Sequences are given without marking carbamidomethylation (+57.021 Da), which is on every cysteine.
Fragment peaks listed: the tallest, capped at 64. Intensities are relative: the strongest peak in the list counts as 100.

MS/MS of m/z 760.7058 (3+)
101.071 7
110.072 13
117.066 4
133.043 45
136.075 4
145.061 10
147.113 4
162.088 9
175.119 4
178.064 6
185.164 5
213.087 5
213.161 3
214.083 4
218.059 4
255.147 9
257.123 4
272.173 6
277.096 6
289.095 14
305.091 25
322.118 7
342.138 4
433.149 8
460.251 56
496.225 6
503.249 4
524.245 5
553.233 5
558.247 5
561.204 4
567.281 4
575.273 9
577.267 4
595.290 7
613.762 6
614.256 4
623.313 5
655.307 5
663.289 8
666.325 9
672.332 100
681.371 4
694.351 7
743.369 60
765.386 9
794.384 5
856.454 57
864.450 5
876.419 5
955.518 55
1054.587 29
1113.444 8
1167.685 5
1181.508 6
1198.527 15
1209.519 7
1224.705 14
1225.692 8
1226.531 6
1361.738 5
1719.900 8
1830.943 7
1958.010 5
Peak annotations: y(1) 175.119; y(2) 272.173; y(4) 460.251; y(5) 575.273; y(6) 672.332; y(7) 743.369; y(8) 856.454; y(9) 955.518; y(10) 1054.587; y(11) 1167.685; y(12) 1224.705; y(13) 1361.738; y(13)(2+) 681.371; y(17) 1719.900; b(2) 145.061; b(3) 305.091; b(4) 433.149; b(5) 561.204; b(11) 1113.444; b(12) 1226.531; b(12)(2+) 613.762; b(13)(2+) 663.289; y(2)-17 255.147; y(5)-17 558.247; y(6)-17 655.307; y(18)-17 1830.943; y(19)-18 1958.010; a(2) 117.066; a(3) 277.096; a(12) 1198.527; internal LV-28 185.164; internal PD 213.087; internal LV 213.161; internal GC 218.059; internal QQ 257.123; internal CQ 289.095; imm. Q 101.071; imm. H 110.072; imm. C(cam) 133.043
Sequence: SGCQQAASEHGLVVIAPDTSPR
Match confidence: very high
Theoretical neutral mass: 2279.0964 Da
Explained intensity: 82%
Cleavages seen: 16 of 21
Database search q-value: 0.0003
Organism: Rattus norvegicus
Measured neutral mass: 2279.096 Da
Order not shown by the fragments: S1-G2, A6-E9, T19-S20

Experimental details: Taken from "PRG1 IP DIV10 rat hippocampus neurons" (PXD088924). Organism of origin: Rattus norvegicus. The enzyme used for digestion was trypsin. MS used: Q Exactive HF-X. Processing: isotope clusters collapsed and converted to charge 1; other peaks left as measured.